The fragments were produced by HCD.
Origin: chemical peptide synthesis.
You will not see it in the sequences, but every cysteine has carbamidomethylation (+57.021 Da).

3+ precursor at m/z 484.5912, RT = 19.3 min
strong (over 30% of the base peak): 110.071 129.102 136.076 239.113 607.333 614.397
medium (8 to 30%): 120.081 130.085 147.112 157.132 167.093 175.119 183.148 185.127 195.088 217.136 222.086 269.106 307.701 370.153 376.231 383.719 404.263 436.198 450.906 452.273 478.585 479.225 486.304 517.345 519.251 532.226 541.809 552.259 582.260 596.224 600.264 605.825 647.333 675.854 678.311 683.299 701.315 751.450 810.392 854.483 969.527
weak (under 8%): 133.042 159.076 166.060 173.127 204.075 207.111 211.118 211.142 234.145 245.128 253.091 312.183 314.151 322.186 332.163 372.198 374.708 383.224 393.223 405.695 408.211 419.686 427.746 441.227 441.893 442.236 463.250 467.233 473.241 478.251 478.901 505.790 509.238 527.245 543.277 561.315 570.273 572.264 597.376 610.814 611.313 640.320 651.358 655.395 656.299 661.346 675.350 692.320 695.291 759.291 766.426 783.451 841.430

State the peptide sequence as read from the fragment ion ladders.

With m/z 484.5912 and charge 3+, the precursor has a neutral mass of 1450.752 Da.

y series (read from the C-terminus; start 19.018, water plus a proton):
y1 147.112: +128.094 = K
y3 404.263: +257.151 = maybe E + K, or R + T; order not shown
y4 517.345: +113.082 = L/I
y5 614.397: +97.052 = P
y6 751.450: +137.053 = H
y8 969.527: +218.077 = maybe A + M(+15.99), or M + S; order not shown
From the last y ion up to MH+: 482.23 = a gap that this step does not resolve

The b-ion series, read from the N-terminus, with a start of 1.007 (one proton):
b2 239.113: +238.106 = maybe H + T; order not shown
b3 370.153: +131.040 = M
b5 570.273: +200.120 = maybe L/I + S, or T + V; order not shown
b6 701.315: +131.042 = M

The complement of y 969.527 lies 113.09 from b 370.153: L/I
The complement of y 969.527 lies 87.03 from b 570.273: S

The steps fix {238.106}MLSMHPL{257.151}K, where a mass stands for residues that they leave open. Any L could be I.

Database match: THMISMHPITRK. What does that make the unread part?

Gap 238.106 -> TH (238.107)
Gap 257.151 -> TR (257.149)
The whole peptide comes to 1450.754 Da, against 1450.752 measured.

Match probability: 99%
Assignments:
110.071 → H immonium
129.102 → y1-H2O
130.085 → y1-NH3
147.112 → y1
211.118 → a2
239.113 → b2
307.701 → y5++
314.151 → int MIS-H2O
332.163 → int MIS
370.153 → b3
376.231 → y6++
404.263 → y3
419.686 → b7++
450.906 → y11+++
478.585 → p-H2O+++
517.345 → y4
541.809 → y9++
552.259 → b5-H2O
570.273 → b5
597.376 → y5-NH3
607.333 → y10++
614.397 → y5
675.854 → y11++
683.299 → b6-H2O
701.315 → b6
751.450 → y6
969.527 → y8